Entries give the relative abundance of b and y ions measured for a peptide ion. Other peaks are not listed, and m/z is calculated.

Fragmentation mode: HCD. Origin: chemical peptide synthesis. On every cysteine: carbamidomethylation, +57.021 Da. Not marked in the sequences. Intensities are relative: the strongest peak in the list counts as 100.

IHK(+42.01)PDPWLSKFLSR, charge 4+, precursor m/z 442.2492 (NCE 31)
1. 175.119:7 y_1
2. 211.132:1 b_3 2+
3. 251.150:35 b_2
4. 259.658:2 b_4 2+
5. 261.655:3 y_4 2+
6. 262.151:15 y_2
7. 317.171:22 b_5 2+
8. 325.703:10 y_5 2+
9. 365.698:2 b_6 2+
10. 369.219:15 y_6 2+
11. 375.235:27 y_3
12. 378.554:19 y_9 3+
13. 421.256:100 b_3
14. 425.761:34 y_7 2+
15. 458.737:1 b_7 2+
16. 518.801:29 y_8 2+
17. 522.303:55 y_4
18. 567.327:42 y_9 2+
19. 633.336:22 b_5
20. 650.398:16 y_5
21. 730.388:6 b_6
22. 737.430:50 y_6
23. 850.515:33 y_7
24. 916.468:1 b_7
25. 1036.594:8 y_8

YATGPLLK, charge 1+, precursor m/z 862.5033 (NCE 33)
1. 147.113:17 y_1
2. 235.108:19 b_2
3. 260.197:40 y_2
4. 336.155:9 b_3
5. 373.281:8 y_3
6. 393.177:11 b_4
7. 470.334:99 y_4
8. 490.230:12 b_5
9. 527.355:81 y_5
10. 603.314:30 b_6
11. 628.403:100 y_6
12. 699.440:22 y_7
13. 716.398:21 b_7

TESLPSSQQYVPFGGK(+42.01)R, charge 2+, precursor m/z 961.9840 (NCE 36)
1. 175.119:7 y_1
2. 231.098:27 b_2
3. 318.130:21 b_3
4. 402.246:3 y_3
5. 459.267:8 y_4
6. 606.336:4 y_5
7. 703.389:100 y_6
8. 746.881:3 y_13 2+
9. 802.457:17 y_7
10. 965.520:21 y_8
11. 1093.579:13 y_9
12. 1221.637:7 y_10
13. 1308.670:11 y_11
14. 1395.702:10 y_12
15. 1492.754:45 y_13

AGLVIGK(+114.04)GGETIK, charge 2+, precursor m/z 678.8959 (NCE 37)
1. 129.066:3 b_2
2. 147.113:13 y_1
3. 242.150:100 b_3
4. 260.197:7 y_2
5. 341.218:24 b_4
6. 361.245:9 y_3
7. 423.738:3 y_7 2+
8. 452.248:4 y_8 2+
9. 490.287:4 y_4
10. 508.790:3 y_9 2+
11. 547.309:9 y_5
12. 604.330:41 y_6
13. 846.468:16 y_7
14. 903.489:88 y_8
15. 1016.573:55 y_9
16. 1115.642:10 y_10

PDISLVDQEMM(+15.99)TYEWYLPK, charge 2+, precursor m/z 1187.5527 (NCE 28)
1. 213.087:27 b_2
2. 244.166:100 y_2
3. 326.171:24 b_3
4. 357.250:31 y_3
5. 413.203:23 b_4
6. 520.313:19 y_4
7. 526.287:31 b_5
8. 625.356:38 b_6
9. 706.392:18 y_5
10. 740.383:30 b_7
11. 835.435:13 y_6
12. 868.441:12 b_8
13. 997.484:16 b_9
14. 998.498:16 y_7
15. 1099.546:13 y_8
16. 1128.524:6 b_10
17. 1246.581:5 y_9
18. 1275.560:4 b_11
19. 1377.622:19 y_10
20. 1506.664:6 y_11
21. 1634.723:4 y_12
22. 1749.750:5 y_13

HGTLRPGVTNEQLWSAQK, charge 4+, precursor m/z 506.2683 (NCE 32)
1. 147.113:25 y_1
2. 195.088:16 b_2
3. 275.171:15 y_2
4. 283.164:4 b_5 2+
5. 296.135:4 b_3
6. 310.164:7 y_5 2+
7. 346.208:22 y_3
8. 360.201:7 b_7 2+
9. 366.706:2 y_6 2+
10. 388.204:5 b_11 3+
11. 409.735:39 b_8 2+
12. 433.241:66 y_4
13. 460.259:28 b_9 2+
14. 517.281:98 b_10 2+
15. 565.320:9 b_5
16. 581.802:91 b_11 2+
17. 583.301:5 b_16 3+
18. 619.320:100 y_5
19. 645.831:85 b_12 2+
20. 680.846:3 y_12 2+
21. 702.373:18 b_13 2+
22. 732.404:45 y_6
23. 818.463:3 b_8
24. 860.462:5 y_7
25. 1033.554:3 b_10
26. 1162.596:5 b_11

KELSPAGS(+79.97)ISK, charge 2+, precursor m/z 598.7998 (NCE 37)
1. 147.113:79 y_1
2. 234.145:100 y_2
3. 258.145:50 b_2
4. 347.229:18 y_3
5. 371.229:54 b_3
6. 458.261:43 b_4
7. 626.351:7 b_6
8. 739.339:32 y_7
9. 826.371:14 y_8
10. 939.455:14 y_9

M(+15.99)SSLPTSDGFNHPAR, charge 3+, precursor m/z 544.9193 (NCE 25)
1. 235.075:16 b_2
2. 322.107:5 b_3
3. 343.209:5 y_3
4. 399.704:4 y_7 2+
5. 435.191:3 b_4
6. 457.217:1 y_8 2+
7. 480.268:1 y_4
8. 500.733:3 y_9 2+
9. 551.257:5 y_10 2+
10. 594.311:2 y_5
11. 599.784:100 y_11 2+
12. 656.326:13 y_12 2+
13. 699.842:13 y_13 2+
14. 743.358:6 y_14 2+
15. 798.401:3 y_7
16. 1000.460:3 y_9
17. 1101.507:1 y_10
18. 1198.560:2 y_11

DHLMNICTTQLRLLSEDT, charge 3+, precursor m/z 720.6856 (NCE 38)
1. 120.066:35 y_1
2. 235.092:17 y_2
3. 253.093:100 b_2
4. 366.177:67 b_3
5. 451.167:3 y_4
6. 497.218:11 b_4
7. 611.261:29 b_5
8. 724.345:16 b_6
9. 742.361:5 b_12 2+
10. 833.436:6 y_7
11. 946.520:5 y_8
12. 1074.579:5 y_9
13. 1175.627:4 y_10

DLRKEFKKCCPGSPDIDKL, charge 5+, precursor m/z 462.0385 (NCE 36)
1. 132.102:22 y_1
2. 229.118:8 b_2
3. 244.658:11 y_4 2+
4. 260.197:53 y_2
5. 321.682:5 b_5 2+
6. 350.697:40 y_6 2+
7. 375.224:81 y_3
8. 385.219:8 b_3
9. 394.213:3 y_7 2+
10. 395.216:5 b_6 2+
11. 455.897:8 b_10 3+
12. 459.264:9 b_7 2+
13. 463.888:6 y_12 3+
14. 471.251:4 y_9 2+
15. 488.308:41 y_4
16. 507.255:27 b_12 3+
17. 513.314:5 b_4
18. 523.311:3 b_8 2+
19. 536.266:100 b_13 3+
20. 568.617:6 b_14 3+
21. 603.335:24 y_5
22. 606.959:11 b_15 3+
23. 642.357:7 b_5
24. 683.342:17 b_10 2+
25. 700.388:4 y_6
26. 760.379:8 b_12 2+
27. 789.425:3 b_6
28. 803.895:12 b_13 2+
29. 917.520:3 b_7

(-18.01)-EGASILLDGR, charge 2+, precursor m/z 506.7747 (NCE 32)
1. 175.119:4 y_1
2. 232.140:40 y_2
3. 240.098:3 b_3
4. 327.130:24 b_4
5. 347.167:29 y_3
6. 440.214:12 b_5
7. 460.251:50 y_4
8. 553.298:4 b_6
9. 573.336:100 y_5
10. 686.420:16 y_6
11. 773.452:4 y_7

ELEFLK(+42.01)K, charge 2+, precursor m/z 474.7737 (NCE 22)
1. 147.113:17 y_1
2. 243.134:27 b_2
3. 289.189:4 y_4 2+
4. 317.218:98 y_2
5. 353.710:14 y_5 2+
6. 372.177:9 b_3
7. 410.252:6 y_6 2+
8. 430.302:94 y_3
9. 519.245:1 b_4
10. 577.371:100 y_4
11. 632.329:1 b_5
12. 706.413:77 y_5
13. 819.497:2 y_6

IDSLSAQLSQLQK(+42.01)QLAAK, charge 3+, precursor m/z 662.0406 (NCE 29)
1. 147.113:44 y_1
2. 218.150:44 y_2
3. 229.118:45 b_2
4. 289.187:49 y_3
5. 316.150:35 b_3
6. 350.721:7 y_6 2+
7. 402.271:36 y_4
8. 471.293:21 y_8 2+
9. 530.330:51 y_5
10. 587.304:11 b_6
11. 699.409:7 y_12 2+
12. 700.435:75 y_6
13. 715.362:46 b_7
14. 828.494:100 y_7
15. 848.467:6 b_15 2+
16. 941.578:75 y_8
17. 1043.537:8 b_10
18. 1069.636:33 y_9
19. 1156.668:66 y_10
20. 1269.753:10 y_11

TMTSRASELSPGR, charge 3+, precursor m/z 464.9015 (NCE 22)
1. 233.095:8 b_2
2. 329.193:6 y_3
3. 416.225:7 y_4
4. 432.698:1 b_8 2+
5. 529.309:3 y_5
6. 530.281:6 y_10 2+
7. 580.805:100 y_11 2+
8. 646.325:8 y_12 2+
9. 864.388:3 b_8